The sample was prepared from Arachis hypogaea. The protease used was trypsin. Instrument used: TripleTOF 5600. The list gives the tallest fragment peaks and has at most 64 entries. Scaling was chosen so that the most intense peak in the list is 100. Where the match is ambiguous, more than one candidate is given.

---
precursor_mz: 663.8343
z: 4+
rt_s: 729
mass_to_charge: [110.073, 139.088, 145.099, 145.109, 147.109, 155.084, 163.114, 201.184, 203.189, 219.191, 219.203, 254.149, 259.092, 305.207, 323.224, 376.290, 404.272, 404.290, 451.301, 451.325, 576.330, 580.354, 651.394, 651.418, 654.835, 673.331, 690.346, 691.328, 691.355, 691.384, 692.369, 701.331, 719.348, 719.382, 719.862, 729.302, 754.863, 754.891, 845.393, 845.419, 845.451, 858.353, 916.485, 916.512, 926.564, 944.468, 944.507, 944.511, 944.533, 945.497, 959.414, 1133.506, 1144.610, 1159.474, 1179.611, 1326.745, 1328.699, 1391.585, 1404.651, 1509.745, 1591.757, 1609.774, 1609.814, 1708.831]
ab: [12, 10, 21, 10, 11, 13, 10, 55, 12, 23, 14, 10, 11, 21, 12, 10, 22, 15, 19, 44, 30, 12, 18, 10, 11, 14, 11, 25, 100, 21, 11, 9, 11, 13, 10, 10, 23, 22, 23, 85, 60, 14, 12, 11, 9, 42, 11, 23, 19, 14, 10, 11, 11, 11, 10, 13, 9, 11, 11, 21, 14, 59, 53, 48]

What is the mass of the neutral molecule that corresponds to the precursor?
2651.308 Da [(m/z − 1.00728) × 4].

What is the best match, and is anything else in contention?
{"[iTRAQ8plex]-VGDDPGVVTAEERNEEAEK[iTRAQ8plex]": "high, 99%"}

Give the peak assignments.
254.15 is int. PGV, 376.29 is a1, 451.33 is y1, 576.33 is b3, 580.35 is y2, 651.39 is y3, 654.84 is y8++, 691.36 is b4, 719.35 is y9++, 754.89 is y10++, 845.42 is b6, 944.51 is b7, 1144.61 is b9, 1179.61 is y7, 1591.76 is y11-H2O, 1609.81 is y11